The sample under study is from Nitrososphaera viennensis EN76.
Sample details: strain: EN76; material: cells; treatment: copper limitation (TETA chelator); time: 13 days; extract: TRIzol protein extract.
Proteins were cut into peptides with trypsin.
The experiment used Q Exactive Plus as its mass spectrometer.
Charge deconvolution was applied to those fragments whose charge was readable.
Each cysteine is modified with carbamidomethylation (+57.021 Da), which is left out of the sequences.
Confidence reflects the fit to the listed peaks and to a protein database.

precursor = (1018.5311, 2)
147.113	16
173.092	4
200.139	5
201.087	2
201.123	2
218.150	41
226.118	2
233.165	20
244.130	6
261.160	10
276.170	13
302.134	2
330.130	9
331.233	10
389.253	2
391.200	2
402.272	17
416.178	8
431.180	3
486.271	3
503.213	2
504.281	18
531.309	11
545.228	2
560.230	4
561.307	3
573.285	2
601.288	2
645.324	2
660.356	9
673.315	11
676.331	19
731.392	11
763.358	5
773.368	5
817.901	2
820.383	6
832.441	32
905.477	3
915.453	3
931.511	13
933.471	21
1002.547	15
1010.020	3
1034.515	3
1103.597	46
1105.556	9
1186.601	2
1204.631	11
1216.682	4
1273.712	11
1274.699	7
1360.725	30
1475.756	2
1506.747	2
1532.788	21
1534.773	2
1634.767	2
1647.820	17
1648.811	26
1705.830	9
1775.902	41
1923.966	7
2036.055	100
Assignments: y1+ +K 147.113, y2+ +A 218.150, y3+ +I 331.233, y4+ +A 402.272, y5+ +E 531.309, y6+ +E 660.356, y7+ +A 731.392, y8+ +T 832.441, y9+ +V 931.511, y10+ +A 1002.547, y11+ +T 1103.597, y12+ +I 1216.682, y13+ +G 1273.712, y14+ +S 1360.725, y15+ +D 1475.756, y16+ +G 1532.788, y17+ +D 1647.820, y18+ +K 1775.902, b2+ +LF 261.160, b3+ +K 389.253, b4+ +D 504.281, b5+ +G 561.307, b6+ +D 676.331, b7+ +S 763.358, b8+ +G 820.383, b9+ +I 933.471, b10+ +T 1034.515, b11+ +A 1105.556, b12+ +V 1204.631, b16+ 1634.767, b16++ 817.901, b17+ +A 1705.830, y2-H2O+ 200.139, y2-NH3+ 201.123, b4-H2O+ 486.271, b9-H2O+ 915.453, b12-H2O+ 1186.601, a2+ 233.165, a9+ 905.477, parent-NH3++ 1010.020, parent+ 2036.055, internal TA 173.092, internal AE 201.087, internal KD 244.130, internal FK 276.170, internal TAE 302.134, internal AEE 330.130, internal FKD 391.200, internal KDGD 416.178, internal TAEE 431.180, y17+ 13C 1648.811
Sequences that fit: {"LFKDGDSGITAVTAEEAIAK": 0.99}
Formula: C89H146N22O32
Calculated monoisotopic mass: 2035.0474 Da
Explained intensity: 93%
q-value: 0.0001
Protein: glycine--tRNA ligase (glyS, A0A060HNI3)
Residues: 268-287
Organism: Nitrososphaera viennensis
Precursor neutral mass: 2035.048 Da
Residues the ladder does not order: L1-F2